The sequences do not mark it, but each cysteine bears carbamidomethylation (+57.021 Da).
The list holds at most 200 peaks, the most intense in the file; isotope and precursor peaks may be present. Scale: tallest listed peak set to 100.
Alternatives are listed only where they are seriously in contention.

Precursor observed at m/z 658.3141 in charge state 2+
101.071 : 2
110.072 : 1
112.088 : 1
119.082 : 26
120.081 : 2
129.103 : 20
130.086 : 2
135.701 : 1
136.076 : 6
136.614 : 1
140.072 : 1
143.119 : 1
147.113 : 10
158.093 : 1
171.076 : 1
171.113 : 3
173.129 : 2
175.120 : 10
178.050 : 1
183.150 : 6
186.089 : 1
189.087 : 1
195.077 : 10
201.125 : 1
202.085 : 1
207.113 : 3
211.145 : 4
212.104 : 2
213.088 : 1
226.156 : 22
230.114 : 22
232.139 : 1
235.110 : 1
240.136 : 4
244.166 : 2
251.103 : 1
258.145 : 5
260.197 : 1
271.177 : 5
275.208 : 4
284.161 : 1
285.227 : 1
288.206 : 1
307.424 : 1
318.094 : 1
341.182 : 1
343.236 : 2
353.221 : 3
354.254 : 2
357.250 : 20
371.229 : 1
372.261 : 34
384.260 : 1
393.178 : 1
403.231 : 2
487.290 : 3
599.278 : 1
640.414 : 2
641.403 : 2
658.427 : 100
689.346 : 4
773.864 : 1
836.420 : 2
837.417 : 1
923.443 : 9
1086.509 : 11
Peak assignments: 147.113 = y1 +K; 275.208 = y2 +K; 372.261 = y3 +P; 487.290 = y4 +D; 689.346 = y6 +SD; 836.420 = y7 +F; 923.443 = y8 +S; 1086.509 = y9 +Y; 230.114 = b2 +TQ; 393.178 = b3 +Y; 129.103 = y1-18; 130.086 = y1-17; 354.254 = y3-18; 599.278 = y10-17^2; 212.104 = b2-18; 213.088 = b2-17; 318.094 = internal SDD; 341.182 = internal DPK; 101.071 = imm(Q); 120.081 = imm(F); 136.076 = imm(Y); 837.417 = y7+i
Candidate: TQYSFSDDPKK (secure, 99%)
Calculated mass: 1314.6092 Da
Mass error: +3.4 ppm
Intensity explained: 36%
Bonds covered: 8 of 10
Precursor neutral mass: 1314.614 Da
Order taken from the database: T1-Q2, S6-D7

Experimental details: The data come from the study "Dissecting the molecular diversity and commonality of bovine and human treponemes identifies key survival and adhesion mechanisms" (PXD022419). Sample conditions: material: cell pellet. Proteolysis was carried out with trypsin. These spectra were measured on Q Exactive.